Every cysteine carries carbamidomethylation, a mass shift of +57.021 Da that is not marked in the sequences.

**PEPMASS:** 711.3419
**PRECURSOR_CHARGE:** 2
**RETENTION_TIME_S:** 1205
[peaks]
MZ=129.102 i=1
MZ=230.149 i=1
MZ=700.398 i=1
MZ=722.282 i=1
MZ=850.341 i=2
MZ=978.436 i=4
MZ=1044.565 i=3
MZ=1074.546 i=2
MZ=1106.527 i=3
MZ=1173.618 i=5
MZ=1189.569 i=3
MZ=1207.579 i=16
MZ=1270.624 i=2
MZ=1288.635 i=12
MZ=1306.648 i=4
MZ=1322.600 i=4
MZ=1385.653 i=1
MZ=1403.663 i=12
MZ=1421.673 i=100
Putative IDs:
* VDTKKQKTDEDD, almost certain
Mods: none
Error: +0.8 ppm
Cleavages seen: 9 of 11
Taxon: Homo sapiens
Precursor neutral mass: 1420.669 Da
Order not shown by the fragments: K7-D9
Annotation: b6 = 700.398 | y6 = 722.282 | y7 = 850.341 | y8 = 978.436 | b9 = 1044.565 | y9 = 1106.527 | b10 = 1173.618 | y10-H2O = 1189.569 | y10 = 1207.579 | b11-H2O = 1270.624 | b11 = 1288.635 | y11 = 1322.600 | prec = 1421.673

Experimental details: The specimen is from Homo sapiens. Immunopeptidomics of the Jurkat T-cell leukemia line, in which HLA class I peptides were isolated after cell lysis with different detergents at concentrations above or below their critical micelle concentration. The data serve to test a computational pipeline that refines peptide-spectrum assignment using the HLA allele binding specificities of the cell line. Conditions of this sample: strain: Jurkat; material: cells; health: T-cell acute lymphoblastic leukemia; treatment: lysis with sodium deoxycholate; dose: 0.25% (w/v); extract: HLA class I immunoprecipitation (W6/32); fraction: pooled odd fractions. A protease was not used on the sample before the peptides were measured. Instrument of acquisition: Orbitrap Fusion Lumos.